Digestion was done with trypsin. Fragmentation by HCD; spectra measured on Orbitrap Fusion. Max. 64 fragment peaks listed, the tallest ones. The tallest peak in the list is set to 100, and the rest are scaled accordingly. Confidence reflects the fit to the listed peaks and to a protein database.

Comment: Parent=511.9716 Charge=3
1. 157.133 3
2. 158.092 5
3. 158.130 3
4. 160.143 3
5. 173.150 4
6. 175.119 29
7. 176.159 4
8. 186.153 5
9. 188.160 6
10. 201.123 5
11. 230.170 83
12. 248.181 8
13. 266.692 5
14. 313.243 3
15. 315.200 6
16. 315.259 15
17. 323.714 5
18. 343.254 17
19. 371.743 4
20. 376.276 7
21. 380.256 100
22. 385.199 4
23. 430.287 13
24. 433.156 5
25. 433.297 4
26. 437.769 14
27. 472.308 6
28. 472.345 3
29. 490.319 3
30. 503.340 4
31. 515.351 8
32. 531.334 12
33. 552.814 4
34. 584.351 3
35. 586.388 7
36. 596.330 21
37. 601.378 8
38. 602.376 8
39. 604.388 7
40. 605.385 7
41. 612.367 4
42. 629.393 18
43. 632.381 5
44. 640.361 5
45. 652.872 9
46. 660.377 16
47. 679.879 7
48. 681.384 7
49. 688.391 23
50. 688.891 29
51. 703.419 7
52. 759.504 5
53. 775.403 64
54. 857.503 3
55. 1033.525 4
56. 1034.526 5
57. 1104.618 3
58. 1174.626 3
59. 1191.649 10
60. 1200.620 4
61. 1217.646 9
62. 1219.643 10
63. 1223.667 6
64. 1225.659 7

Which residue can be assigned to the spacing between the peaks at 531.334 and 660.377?
Observed 129.043, residue mass 129.043, matched to glutamate (E).

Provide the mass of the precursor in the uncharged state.
That works out to 1532.893 Da: (m/z − 1.00728) × 3.

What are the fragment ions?
y1-NH3 (158.09), y1 (175.12), intact tag (230.17), y2^2+ (266.69), y3-NH3^2+ (315.20), a1 (315.26), y3^2+ (323.71), b1 (343.25), y4-NH3^2+ (371.74), y4^2+ (380.26), b2 (430.29), internal STED (433.16), y5^2+ (437.77), internal NK[TMT6plex] (472.31), a3 (503.34), y2-NH3 (515.35), b3 (531.33), y7^2+ (552.81), y8^2+ (596.33), y3-NH3 (629.39), a4 (632.38), b4 (660.38), y4 (759.50), b5 (775.40), y5-NH3 (857.50), y7 (1104.62), y8-NH3 (1174.63), y8 (1191.65)

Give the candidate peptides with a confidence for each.
[TMT6plex]-ISTEDINK[TMT6plex]R
Probability correct: 99%

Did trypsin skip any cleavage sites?
The peptide has 1, after K8.

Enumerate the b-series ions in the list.
b1, b2, b3, b4 and b5.